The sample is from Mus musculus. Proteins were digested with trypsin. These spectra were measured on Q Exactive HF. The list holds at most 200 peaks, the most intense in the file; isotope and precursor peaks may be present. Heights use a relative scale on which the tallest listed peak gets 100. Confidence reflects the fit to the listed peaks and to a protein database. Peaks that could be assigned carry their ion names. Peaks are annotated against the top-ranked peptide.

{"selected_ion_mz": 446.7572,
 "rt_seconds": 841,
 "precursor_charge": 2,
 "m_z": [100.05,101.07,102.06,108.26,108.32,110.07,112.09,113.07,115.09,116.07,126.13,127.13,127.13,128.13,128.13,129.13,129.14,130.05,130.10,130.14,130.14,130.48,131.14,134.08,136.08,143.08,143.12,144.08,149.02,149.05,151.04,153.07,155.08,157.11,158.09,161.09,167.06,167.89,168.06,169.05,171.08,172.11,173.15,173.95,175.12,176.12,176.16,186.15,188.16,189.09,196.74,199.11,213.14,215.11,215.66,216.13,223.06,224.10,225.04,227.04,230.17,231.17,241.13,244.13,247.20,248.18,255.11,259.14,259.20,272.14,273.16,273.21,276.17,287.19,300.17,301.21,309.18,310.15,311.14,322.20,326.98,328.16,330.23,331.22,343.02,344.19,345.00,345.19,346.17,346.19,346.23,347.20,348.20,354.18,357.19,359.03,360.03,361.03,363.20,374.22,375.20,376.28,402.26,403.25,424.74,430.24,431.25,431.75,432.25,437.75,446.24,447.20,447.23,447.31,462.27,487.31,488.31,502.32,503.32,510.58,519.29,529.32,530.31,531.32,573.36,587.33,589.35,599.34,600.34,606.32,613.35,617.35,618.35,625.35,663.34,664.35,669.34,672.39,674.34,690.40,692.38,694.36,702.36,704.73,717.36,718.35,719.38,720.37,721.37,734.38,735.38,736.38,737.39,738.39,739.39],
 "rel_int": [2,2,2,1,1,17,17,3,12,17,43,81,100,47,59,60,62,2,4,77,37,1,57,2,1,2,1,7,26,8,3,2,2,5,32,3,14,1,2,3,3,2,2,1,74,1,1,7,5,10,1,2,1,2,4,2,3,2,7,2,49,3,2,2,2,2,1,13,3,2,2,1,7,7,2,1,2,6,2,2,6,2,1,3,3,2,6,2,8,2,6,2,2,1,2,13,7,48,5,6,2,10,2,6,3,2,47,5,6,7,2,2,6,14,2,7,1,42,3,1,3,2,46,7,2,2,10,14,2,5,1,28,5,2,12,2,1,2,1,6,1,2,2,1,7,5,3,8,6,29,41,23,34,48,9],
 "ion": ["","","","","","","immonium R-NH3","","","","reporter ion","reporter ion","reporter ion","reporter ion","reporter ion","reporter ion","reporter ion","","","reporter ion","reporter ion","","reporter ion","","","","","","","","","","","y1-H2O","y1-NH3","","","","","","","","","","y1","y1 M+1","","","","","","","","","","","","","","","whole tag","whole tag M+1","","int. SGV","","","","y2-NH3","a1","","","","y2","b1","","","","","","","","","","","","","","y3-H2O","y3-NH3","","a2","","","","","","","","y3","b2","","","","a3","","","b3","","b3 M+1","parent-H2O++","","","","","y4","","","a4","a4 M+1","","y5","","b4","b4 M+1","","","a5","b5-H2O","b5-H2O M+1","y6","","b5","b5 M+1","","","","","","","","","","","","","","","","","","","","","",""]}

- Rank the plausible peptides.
  - [TMT6plex]-GSGVSTR [99%]

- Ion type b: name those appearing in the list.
  b1, b2, b3, b4 and b5.

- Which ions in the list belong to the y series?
  y1, y2, y3, y4, y5 and y6.